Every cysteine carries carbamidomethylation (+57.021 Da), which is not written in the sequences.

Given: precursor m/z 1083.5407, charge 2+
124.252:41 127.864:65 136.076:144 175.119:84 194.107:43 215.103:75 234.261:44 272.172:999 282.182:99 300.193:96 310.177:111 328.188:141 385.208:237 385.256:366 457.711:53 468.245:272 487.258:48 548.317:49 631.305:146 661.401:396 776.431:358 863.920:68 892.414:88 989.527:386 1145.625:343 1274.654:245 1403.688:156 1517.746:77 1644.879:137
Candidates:
* [Acetyl]-ATIGTYNEEGVNVDLYIPR [confident]
Modifications: acetylation on the N-terminus; Calculated mass: 2165.0641 Da; Precursor mass error: +1.3 ppm; Bond coverage: 13 of 18; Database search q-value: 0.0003; Precursor neutral mass: 2165.067 Da
Peaks accounted for:
| m/z | ion |
|---|---|
| 272.172 | y2 |
| 661.401 | y5 |
| 989.527 | y8 |
| 385.256 | y3 |
| 776.431 | y6 |
| 1145.625 | y10 |
| 468.245 | b5-H2O |
| 1274.654 | y11 |
| 385.208 | b4 |
| 631.305 | b6-H2O |
| 136.076 | immonium Y |
| 328.188 | b3 |
| 310.177 | b3-H2O |
| 300.193 | a3 |
| 892.414 | b8 |
| 175.119 | y1 |
| 1517.746 | y13 |
| 215.103 | b2 |
| 548.317 | y4 |

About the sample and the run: organism=Trypanosoma brucei. Experimental condition: material: cells; time: bloodstream form. The digest was prepared with trypsin. Mass spectrometer: Q Exactive. The peak lists were processed by MaxQuant, which moves fragments of known charge to their 1+ m/z.